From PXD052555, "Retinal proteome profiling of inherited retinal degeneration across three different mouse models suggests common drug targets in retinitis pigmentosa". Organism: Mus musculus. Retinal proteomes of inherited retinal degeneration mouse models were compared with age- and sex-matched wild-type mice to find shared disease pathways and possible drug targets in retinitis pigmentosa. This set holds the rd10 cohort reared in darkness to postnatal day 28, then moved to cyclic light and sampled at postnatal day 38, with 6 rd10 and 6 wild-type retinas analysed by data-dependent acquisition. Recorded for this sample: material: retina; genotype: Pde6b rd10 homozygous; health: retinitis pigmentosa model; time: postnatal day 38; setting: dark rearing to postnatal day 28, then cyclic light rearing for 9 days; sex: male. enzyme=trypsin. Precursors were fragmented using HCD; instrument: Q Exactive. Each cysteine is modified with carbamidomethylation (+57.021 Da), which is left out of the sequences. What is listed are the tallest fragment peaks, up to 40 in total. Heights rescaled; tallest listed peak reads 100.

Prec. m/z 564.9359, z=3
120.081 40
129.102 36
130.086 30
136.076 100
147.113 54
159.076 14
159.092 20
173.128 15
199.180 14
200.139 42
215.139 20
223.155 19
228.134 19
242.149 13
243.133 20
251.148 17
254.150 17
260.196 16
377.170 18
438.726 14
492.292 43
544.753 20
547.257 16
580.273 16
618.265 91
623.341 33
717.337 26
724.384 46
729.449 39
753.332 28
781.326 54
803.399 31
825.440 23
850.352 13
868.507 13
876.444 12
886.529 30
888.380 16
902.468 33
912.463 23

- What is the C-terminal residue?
  It is lysine (K).

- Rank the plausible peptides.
  TRDMGGYSTTTDFIK
Reliability: confident, 99%

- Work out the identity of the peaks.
  immonium F 120.081
y1-H2O 129.102
y1-NH3 130.086
immonium Y 136.076
y1 147.113
y2 260.196
b6 618.265
y5 623.341
y6 724.384
a7 753.332
b7 781.326
y7 825.440
b8-H2O 850.352
y8 912.463

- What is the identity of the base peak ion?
  Peak m/z 136.076 -> immonium Y: the immonium ion of tyrosine.